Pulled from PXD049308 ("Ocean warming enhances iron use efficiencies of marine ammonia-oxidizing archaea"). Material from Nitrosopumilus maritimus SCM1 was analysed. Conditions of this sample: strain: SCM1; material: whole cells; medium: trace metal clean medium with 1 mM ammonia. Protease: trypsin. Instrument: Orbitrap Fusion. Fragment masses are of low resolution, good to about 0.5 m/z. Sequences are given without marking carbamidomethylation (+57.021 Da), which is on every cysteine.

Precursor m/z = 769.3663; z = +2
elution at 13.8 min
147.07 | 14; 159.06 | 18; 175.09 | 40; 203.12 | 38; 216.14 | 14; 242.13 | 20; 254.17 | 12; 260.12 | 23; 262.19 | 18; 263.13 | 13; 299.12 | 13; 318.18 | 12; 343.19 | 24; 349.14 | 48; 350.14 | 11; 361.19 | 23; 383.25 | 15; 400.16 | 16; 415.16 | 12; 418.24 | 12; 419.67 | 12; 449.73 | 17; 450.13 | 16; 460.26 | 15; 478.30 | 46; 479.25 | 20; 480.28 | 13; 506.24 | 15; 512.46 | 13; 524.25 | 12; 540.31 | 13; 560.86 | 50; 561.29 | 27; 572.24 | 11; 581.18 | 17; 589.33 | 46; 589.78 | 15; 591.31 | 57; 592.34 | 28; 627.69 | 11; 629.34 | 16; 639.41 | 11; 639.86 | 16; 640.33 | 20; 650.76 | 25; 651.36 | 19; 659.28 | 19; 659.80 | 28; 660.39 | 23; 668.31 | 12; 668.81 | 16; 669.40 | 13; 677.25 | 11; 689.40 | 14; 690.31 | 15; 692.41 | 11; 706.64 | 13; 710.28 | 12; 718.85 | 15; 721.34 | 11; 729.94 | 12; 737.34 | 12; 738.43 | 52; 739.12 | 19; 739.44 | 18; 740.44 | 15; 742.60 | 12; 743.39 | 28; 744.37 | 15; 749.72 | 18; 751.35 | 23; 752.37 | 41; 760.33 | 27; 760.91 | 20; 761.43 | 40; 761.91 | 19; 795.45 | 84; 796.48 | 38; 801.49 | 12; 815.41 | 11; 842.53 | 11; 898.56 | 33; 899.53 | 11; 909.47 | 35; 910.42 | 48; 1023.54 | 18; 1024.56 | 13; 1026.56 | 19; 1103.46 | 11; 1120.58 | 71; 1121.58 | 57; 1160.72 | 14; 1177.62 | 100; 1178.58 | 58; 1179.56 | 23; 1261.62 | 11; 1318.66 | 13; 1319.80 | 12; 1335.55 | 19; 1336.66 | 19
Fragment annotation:
mz,ion
262.19,y(2)
349.14,y(3)
478.30,y(4)
591.31,y(5)
738.43,y(6)
795.45,y(7)
909.47,y(8)
1023.54,y(9)
512.46,y(9)^2+
1120.58,y(10)
560.86,y(10)^2+
1177.62,y(11)
589.33,y(11)^2+
639.86,y(12)^2+
668.31,y(13)^2+
718.85,y(14)^2+
203.12,b(2)
260.12,b(3)
361.19,b(4)
418.24,b(5)
629.34,b(7)
743.39,b(8)
460.26,y(4)-H2O
1261.62,y(12)-NH3
1318.66,y(13)-NH3
242.13,b(3)-H2O
343.19,b(4)-H2O
400.16,b(5)-H2O
175.09,y(1) or a(2)
760.33,precursor-H2O^2+
350.14,y(3) 13C
592.34,y(5) 13C
744.37,b(8) 13C
796.48,y(7) 13C
1024.56,y(9) 13C
1121.58,y(10) 13C
1178.58,y(11) 13C
1319.80,y(13)-NH3 13C
Possible peptides:
1) TTGTGPNNGFLESSR | confident, 99%
Elemental formula: C63H100N20O25
Monoisotopic mass: 1536.7168 Da
Mass error: +0.8 ppm
Matched intensity: 53%
Backbone bonds with an ion: 13 of 14
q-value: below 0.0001
Source protein: Uncharacterized protein (Nmar_1462, A9A3U6)